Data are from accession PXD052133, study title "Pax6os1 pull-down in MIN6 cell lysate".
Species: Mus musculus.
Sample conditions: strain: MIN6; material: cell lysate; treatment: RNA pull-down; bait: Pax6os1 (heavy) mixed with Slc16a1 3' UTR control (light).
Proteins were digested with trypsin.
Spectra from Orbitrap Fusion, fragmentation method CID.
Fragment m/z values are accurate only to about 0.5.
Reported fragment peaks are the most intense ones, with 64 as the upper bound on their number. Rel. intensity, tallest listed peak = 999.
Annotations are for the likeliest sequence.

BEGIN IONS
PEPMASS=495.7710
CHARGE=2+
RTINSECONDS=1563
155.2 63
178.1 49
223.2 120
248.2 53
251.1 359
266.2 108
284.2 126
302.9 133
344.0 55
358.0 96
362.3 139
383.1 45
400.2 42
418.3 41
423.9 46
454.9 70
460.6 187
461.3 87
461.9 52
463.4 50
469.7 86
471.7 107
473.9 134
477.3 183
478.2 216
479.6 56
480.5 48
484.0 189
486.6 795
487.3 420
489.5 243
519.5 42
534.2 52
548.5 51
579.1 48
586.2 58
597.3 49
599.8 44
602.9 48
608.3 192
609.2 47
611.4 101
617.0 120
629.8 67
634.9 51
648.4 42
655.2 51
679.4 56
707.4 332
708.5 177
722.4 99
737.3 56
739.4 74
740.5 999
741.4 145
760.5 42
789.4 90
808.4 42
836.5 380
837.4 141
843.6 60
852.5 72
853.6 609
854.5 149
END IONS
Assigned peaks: 155.2 -> y(1) +K[Label:13C(6)15N(2)]; 284.2 -> y(2) +E; 611.4 -> y(5) +DIV; 740.5 -> y(6) +E; 853.6 -> y(7) +L; 251.1 -> b(2) +HL; 608.3 -> b(5) +EDI; 707.4 -> b(6) +V; 836.5 -> b(7) +E; 266.2 -> y(2)-18; 722.4 -> y(6)-18; 362.3 -> b(3)-18; 477.3 -> b(4)-18; 223.2 -> a(2); 679.4 -> a(6); 808.4 -> a(7); 486.6 -> precursor-18(2+); 609.2 -> b(5) M+1; 708.5 -> b(6) M+1; 741.4 -> y(6) M+1; 837.4 -> b(7) M+1; 854.5 -> y(7) M+1
Top hit: HLEDIVEK[Label:13C(6)15N(2)], very strong
PTMs: a heavy SILAC label on K8
Calculated mass: 989.5273 Da
Error: +0.1 ppm
Cleavages seen: 6 of 7
From protein: Ribosome-binding protein 1 (Rrbp1, Q99PL5)
Organism: Mus musculus
Observed mass: 989.527 Da